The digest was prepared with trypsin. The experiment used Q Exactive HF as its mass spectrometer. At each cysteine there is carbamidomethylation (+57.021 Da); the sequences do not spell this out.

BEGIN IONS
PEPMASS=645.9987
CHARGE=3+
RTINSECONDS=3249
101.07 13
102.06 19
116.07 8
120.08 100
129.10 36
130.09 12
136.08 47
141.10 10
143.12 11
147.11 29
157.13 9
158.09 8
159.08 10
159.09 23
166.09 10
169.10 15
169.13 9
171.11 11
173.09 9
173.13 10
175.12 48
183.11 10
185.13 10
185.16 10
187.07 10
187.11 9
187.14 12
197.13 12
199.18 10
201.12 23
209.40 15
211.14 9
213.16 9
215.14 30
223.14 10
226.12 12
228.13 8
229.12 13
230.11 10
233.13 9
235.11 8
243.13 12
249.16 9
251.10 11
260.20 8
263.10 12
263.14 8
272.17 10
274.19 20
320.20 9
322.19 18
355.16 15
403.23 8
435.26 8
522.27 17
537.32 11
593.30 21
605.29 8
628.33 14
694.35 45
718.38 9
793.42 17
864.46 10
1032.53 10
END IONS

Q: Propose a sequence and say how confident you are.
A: FDLTQIPAGEAVTAAEFR, probability 0.99

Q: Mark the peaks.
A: 120.08 [imm(F)] | 175.12 [y1] | 694.35 [y6] | 593.30 [y5] | 102.06 [imm(E)] | 322.19 [y2] | 522.27 [y4] | 793.42 [y7] | 355.16 [int. PAGE] | 101.07 [imm(Q)] | 263.10 [b2] | 226.12 [y3²⁺] | 864.46 [y8] | 718.38 [b6] | 235.11 [a2] | 158.09 [y1-NH3] | 605.29 [b5]

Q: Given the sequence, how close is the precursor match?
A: The calculated m/z equals 645.9985; accordingly, the error equals +0.2 ppm.

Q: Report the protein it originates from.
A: Bone morphogenetic protein 8A (BMP8A, Q7Z5Y6), residues 130 to 147; number of other genes with the same peptide: 1.

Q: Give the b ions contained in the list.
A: b2, b5 and b6.

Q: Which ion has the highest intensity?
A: Peak at m/z 120.08, assigned imm(F): the immonium ion of phenylalanine.